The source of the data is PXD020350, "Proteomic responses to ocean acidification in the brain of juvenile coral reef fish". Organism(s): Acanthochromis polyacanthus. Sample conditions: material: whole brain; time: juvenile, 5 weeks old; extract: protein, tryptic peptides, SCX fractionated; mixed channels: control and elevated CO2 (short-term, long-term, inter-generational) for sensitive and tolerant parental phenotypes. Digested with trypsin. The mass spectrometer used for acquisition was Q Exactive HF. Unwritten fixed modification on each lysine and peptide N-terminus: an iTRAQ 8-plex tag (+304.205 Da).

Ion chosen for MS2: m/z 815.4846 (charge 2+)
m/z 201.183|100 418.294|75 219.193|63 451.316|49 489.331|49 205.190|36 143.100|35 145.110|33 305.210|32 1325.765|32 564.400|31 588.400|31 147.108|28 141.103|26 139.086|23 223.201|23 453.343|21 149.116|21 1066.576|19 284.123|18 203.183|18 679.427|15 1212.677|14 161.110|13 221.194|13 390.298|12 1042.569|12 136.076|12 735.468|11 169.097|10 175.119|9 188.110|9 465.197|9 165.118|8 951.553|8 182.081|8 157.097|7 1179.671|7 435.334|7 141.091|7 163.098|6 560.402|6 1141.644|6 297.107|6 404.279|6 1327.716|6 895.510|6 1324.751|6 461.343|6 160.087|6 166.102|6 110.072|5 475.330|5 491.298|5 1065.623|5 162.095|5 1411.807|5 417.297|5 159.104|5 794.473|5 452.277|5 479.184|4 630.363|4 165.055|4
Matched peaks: 451.316 -> y1; 564.400 -> y2; 679.427 -> y3; 895.510 -> y5; 1042.569 -> y6; 1141.644 -> y7; 1212.677 -> y8; 418.294 -> b1; 489.331 -> b2; 588.400 -> b3; 735.468 -> b4; 951.553 -> b6; 1066.576 -> b7; 390.298 -> a1; 461.343 -> a2; 560.402 -> a3; 305.210 -> whole tag
Possible sequences:
* LAVFTDDIK (0.99)
Mods: only the fixed ones; Theoretical neutral mass: 1628.9599 Da; Precursor mass error: -3.2 ppm; Matched intensity: 35%; Protein: Syntaxin-1B (A0A3Q1HTA1); Position in protein: 176-184; Species: Acanthochromis polyacanthus; Precursor neutral mass: 1628.955 Da; Stretches of unproven order: T5-D6